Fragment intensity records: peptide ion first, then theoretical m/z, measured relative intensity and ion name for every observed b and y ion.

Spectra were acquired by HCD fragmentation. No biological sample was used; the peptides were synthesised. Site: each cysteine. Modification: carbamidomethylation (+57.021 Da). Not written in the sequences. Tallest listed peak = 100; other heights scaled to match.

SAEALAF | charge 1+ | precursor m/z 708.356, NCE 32
[159.076]=41 "b2"
[166.086]=16 "y1"
[237.123]=15 "y2"
[288.119]=74 "b3"
[359.156]=100 "b4"
[472.240]=26 "b5"
[543.277]=7 "b6"

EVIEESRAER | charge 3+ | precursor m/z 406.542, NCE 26
[175.119]=4 "y1"
[229.118]=4 "b2"
[309.670]=21 "y5++"
[374.191]=38 "y6++"
[375.199]=2 "y3"
[438.712]=100 "y7++"
[495.254]=69 "y8++"
[544.788]=3 "y9++"

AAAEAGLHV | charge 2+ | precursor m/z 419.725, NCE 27
[118.086]=11 "y1"
[143.081]=69 "b2"
[214.119]=17 "b3"
[255.145]=36 "y2"
[313.169]=4 "y6++"
[348.687]=14 "y7++"
[425.251]=18 "y4"
[496.288]=57 "y5"
[625.330]=39 "y6"
[696.367]=100 "y7"
[767.405]=15 "y8"

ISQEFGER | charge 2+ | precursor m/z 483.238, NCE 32
[175.119]=13 "y1"
[201.123]=13 "b2"
[254.629]=5 "y4++"
[304.162]=3 "y2"
[329.182]=1 "b3"
[361.183]=21 "y3"
[383.180]=1 "y6++"
[426.696]=1 "y7++"
[458.225]=1 "b4"
[508.251]=40 "y4"
[637.294]=45 "y5"
[765.353]=46 "y6"
[852.385]=100 "y7"

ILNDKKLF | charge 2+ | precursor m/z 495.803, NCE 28
[166.086]=28 "y1"
[227.175]=48 "b2"
[279.170]=8 "y2"
[341.218]=3 "b3"
[382.719]=26 "y6++"
[407.265]=14 "y3"
[413.263]=16 "b7++"
[439.261]=91 "y7++"
[456.245]=6 "b4"
[535.360]=15 "y4"
[650.387]=17 "y5"
[712.435]=29 "b6"
[764.430]=100 "y6"
[825.519]=15 "b7"
[877.514]=39 "y7"

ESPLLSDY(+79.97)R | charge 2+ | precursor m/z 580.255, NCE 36
[175.119]=12 "y1"
[217.082]=5 "b2"
[314.135]=2 "b3"
[418.149]=76 "y2"
[427.219]=3 "b4"
[472.218]=11 "y7++"
[533.176]=14 "y3"
[620.208]=93 "y4"
[733.292]=100 "y5"
[846.376]=38 "y6"
[943.428]=18 "y7"

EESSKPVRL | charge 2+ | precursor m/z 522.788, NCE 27
[259.092]=17 "b2"
[288.203]=4 "y2"
[306.713]=3 "y5++"
[346.124]=4 "b3"
[350.229]=3 "y6++"
[387.271]=2 "y3"
[393.745]=63 "y7++"
[433.157]=4 "b4"
[457.241]=35 "b8++"
[458.267]=30 "y8++"
[484.324]=100 "y4"
[561.251]=5 "b5"
[612.419]=14 "y5"
[699.451]=15 "y6"
[786.483]=30 "y7"

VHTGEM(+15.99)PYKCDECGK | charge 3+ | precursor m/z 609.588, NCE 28
[147.113]=3 "y1"
[204.134]=5 "y2"
[237.135]=53 "b2"
[338.182]=6 "b3"
[364.165]=7 "y3"
[448.684]=2 "y7++"
[493.208]=6 "y4"
[524.246]=2 "b5"
[578.742]=7 "y9++"
[608.234]=3 "y5"
[610.265]=53 "b10++"
[652.259]=5 "y10++"
[667.779]=3 "b11++"
[671.282]=5 "b6"
[716.781]=2 "y11++"
[745.291]=20 "y12++"
[768.265]=11 "y6"
[795.815]=100 "y13++"
[840.826]=1 "b14++"
[864.345]=3 "y14++"
[896.360]=6 "y7"
[931.398]=2 "b8"
[1059.423]=1 "y8"
[1156.476]=10 "y9"

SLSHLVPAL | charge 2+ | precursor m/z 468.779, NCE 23
[132.102]=44 "y1"
[201.123]=2 "b2"
[203.139]=6 "y2"
[300.192]=96 "y3"
[319.187]=4 "b6++"
[367.713]=33 "b7++"
[399.260]=1 "y4"
[403.232]=14 "b8++"
[425.214]=3 "b4"
[538.298]=24 "b5"
[637.367]=100 "b6"
[734.420]=3 "b7"
[736.435]=3 "y7"
[805.457]=46 "b8"

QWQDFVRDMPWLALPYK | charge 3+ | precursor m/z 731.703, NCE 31
[147.113]=26 "y1"
[310.176]=13 "y2"
[315.145]=10 "b2"
[407.229]=100 "y3"
[443.204]=2 "b3"
[494.287]=27 "y8++"
[520.313]=14 "y4"
[591.350]=26 "y5"
[695.371]=10 "y11++"
[704.434]=23 "y6"
[744.905]=13 "y12++"
[818.439]=27 "y13++"
[875.953]=31 "y14++"
[890.513]=15 "y7"
[939.982]=42 "y15++"
[987.566]=34 "y8"
[1033.022]=8 "y16++"
[1118.607]=2 "y9"
[1206.536]=2 "b9"